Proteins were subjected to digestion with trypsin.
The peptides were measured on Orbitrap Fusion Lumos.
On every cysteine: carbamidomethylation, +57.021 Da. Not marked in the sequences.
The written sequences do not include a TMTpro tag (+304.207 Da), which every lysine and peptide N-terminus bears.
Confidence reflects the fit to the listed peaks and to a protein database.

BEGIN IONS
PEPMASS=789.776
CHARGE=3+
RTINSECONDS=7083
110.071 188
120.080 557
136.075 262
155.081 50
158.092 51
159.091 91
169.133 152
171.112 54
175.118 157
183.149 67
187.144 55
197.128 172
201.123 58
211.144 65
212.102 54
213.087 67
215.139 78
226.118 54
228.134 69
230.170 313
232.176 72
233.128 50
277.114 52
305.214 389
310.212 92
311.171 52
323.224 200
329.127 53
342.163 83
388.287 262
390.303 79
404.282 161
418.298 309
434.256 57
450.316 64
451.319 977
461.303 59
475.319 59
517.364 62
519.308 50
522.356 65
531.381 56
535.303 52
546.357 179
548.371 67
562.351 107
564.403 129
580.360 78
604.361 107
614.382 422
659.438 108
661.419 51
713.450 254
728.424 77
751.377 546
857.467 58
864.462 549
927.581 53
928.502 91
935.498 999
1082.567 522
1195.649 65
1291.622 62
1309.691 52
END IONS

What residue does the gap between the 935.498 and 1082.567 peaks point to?
The two peaks differ by 147.069; this matches phenylalanine (F), residue mass 147.068.

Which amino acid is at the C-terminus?
Lysine, symbol K.

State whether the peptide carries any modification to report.
No, nothing to report.

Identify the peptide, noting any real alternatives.
TESEIAFLGGMTIVYK (confident)

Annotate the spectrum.
mz,ion
120.080,immonium F
136.075,immonium Y
171.112,internal LG
187.144,internal TI-CO
197.128,internal TI-H2O
215.139,internal TI
228.134,internal LGG
305.214,tag ion
451.319,y1
535.303,b2
614.382,y2
713.450,y3
751.377,b4
864.462,b5
927.581,y5
935.498,b6
1082.567,b7
1195.649,b8
1309.691,b10

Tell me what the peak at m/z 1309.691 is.
That peak, m/z 1309.691, is b10: the first 10 residues (TESEIAFLGG), charge 1+.

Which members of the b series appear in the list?
b2, b4, b5, b6, b7, b8 and b10.